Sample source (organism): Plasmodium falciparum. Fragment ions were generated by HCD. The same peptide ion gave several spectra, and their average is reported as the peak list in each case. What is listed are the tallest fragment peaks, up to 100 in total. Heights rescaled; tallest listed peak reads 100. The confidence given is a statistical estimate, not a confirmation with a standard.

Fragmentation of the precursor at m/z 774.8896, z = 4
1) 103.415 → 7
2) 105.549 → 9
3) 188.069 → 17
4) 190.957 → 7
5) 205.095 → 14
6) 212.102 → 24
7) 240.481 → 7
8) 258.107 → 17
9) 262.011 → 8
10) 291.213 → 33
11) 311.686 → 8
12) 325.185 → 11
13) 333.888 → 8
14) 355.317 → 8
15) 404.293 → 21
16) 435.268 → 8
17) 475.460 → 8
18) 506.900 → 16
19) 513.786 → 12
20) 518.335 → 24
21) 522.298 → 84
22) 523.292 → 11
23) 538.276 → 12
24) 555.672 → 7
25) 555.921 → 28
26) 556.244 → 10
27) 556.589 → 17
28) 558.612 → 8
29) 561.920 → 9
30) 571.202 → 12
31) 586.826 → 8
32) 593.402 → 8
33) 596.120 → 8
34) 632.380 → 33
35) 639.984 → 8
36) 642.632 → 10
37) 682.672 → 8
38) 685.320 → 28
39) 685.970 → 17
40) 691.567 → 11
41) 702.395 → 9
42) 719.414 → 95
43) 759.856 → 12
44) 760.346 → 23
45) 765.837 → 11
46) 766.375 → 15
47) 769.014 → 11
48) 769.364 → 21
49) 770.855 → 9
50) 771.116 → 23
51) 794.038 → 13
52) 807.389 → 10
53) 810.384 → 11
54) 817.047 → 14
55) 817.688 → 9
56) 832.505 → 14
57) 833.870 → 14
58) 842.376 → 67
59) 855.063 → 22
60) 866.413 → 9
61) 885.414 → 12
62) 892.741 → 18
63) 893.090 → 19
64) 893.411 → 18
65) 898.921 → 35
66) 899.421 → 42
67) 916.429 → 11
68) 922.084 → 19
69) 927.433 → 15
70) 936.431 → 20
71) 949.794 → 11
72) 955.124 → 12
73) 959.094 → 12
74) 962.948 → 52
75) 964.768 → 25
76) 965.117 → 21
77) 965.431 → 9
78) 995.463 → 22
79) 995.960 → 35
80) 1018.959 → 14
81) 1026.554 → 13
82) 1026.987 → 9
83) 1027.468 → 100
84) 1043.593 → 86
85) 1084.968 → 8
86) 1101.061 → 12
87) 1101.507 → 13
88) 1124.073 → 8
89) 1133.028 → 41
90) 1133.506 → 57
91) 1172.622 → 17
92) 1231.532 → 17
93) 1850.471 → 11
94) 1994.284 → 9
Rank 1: (itraq4)-RQELM(ox)LNEM(ox)NTM(ox)LQEPNISNNLK(itraq4)
Probability: 99%
Other candidates: none close
Mods: an iTRAQ 4-plex tag on the N-terminus, oxidation on M5, oxidation on M9, oxidation on M12 and an iTRAQ 4-plex tag on K23
Elemental formula: C122[13C]6H218N36[15N]2O44S3
Intensity explained: 49%
Bond coverage: 10 of 22
Source protein: Aminopeptidase N (M1AAP, O96935)
Organism: Plasmodium falciparum
Order not shown by the fragments: R1-M12, P16-N17
Explained peaks: b15++ = 1027.468, y5 = 719.414, y8 = 1043.593, y8++ = 522.298, b12++ = 842.376, b14++ = 962.948, b13++ M+1 = 899.421, b17++ = 1133.028, b13++ = 898.921, y1 = 291.213, y4 = 632.380, y3 = 518.335, internal PN = 212.102, b11-NH3++ = 760.346, y2 = 404.293, y9 = 1172.622, internal QE = 258.107, b12-NH3++ = 833.870, y6 = 832.505, b15-NH3++ = 1018.959, y8-NH3 = 1026.554, y8-NH3++ = 513.786, b11-H2O++ = 759.856, internal PNI = 325.185, y5-NH3 = 702.395, y9++ = 586.826